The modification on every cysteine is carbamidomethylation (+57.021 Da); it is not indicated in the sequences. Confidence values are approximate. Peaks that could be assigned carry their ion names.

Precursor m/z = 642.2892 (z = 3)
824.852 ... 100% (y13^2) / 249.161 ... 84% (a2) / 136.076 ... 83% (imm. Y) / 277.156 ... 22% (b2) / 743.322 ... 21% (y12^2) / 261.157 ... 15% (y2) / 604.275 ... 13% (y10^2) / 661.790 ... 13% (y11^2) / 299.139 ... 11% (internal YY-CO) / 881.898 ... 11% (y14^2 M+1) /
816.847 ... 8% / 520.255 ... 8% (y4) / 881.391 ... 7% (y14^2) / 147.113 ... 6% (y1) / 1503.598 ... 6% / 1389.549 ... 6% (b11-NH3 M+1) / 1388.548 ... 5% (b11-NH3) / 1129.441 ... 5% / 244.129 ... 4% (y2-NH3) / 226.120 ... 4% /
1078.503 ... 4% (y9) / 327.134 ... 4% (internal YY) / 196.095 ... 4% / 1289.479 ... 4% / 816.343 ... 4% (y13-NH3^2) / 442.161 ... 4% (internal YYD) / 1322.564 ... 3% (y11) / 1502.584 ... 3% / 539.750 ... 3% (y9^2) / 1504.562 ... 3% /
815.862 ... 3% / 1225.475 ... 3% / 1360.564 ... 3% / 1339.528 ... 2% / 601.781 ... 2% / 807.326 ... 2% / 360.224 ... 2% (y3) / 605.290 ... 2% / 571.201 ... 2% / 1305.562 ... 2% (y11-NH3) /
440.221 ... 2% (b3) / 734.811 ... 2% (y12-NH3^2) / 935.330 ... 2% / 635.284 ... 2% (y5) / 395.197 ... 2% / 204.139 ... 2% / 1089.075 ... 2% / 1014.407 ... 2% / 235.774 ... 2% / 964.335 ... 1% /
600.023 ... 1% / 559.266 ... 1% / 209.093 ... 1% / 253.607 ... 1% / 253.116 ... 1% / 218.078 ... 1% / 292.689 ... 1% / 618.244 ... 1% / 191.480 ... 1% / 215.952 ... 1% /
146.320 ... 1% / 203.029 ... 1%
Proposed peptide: YIYYDEGTREDCVNK
Confidence in the match: very high
Other possibilities: n/a
PTMs: only the fixed ones | Molecular formula: C83H121N21O30S | Theoretical neutral mass: 1923.8309 Da | Error: +7.7 ppm | Share of listed intensity explained: 84% | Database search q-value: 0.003 | Source protein: Glutathione S-transferase P 10 (gst-10, Q9N4X8) | Residues the ladder does not order: G7-E10

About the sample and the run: This one is from Caenorhabditis elegans. Sample conditions: material: whole worm protein extract; extract: anti-Cy5 immunoprecipitation of probe-labelled proteins, gel band 20-70 kDa. Digestion of the proteins employed trypsin. How were the spectra acquired? On Q Exactive, using HCD.